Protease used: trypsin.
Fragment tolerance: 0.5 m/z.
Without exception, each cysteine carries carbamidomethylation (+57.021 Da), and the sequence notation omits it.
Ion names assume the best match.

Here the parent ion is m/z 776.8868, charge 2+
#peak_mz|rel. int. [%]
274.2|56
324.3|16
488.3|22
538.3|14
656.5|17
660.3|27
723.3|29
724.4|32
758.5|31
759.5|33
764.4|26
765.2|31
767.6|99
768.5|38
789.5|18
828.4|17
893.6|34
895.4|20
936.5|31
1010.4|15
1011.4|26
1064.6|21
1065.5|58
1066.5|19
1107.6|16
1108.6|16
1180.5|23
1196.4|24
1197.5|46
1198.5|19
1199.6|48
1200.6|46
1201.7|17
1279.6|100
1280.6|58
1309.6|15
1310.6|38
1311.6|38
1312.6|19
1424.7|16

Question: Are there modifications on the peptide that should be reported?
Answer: No, none to report.

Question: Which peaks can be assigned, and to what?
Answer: y2 at 274.2; y6 at 660.3; y7 at 789.5; y8 at 936.5; y9 at 1065.5; y10 at 1180.5; y11 at 1311.6; y11^2 at 656.5; y12 at 1424.7; b4 at 488.3; b6 at 764.4; b7 at 893.6; b9 at 1107.6; b11 at 1279.6; prec-H2O^2 at 767.6; y9 13C at 1066.5; b11 13C at 1280.6; y11 13C at 1312.6

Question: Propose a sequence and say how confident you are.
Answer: KLMDEFETIGDVR
Conf.: secure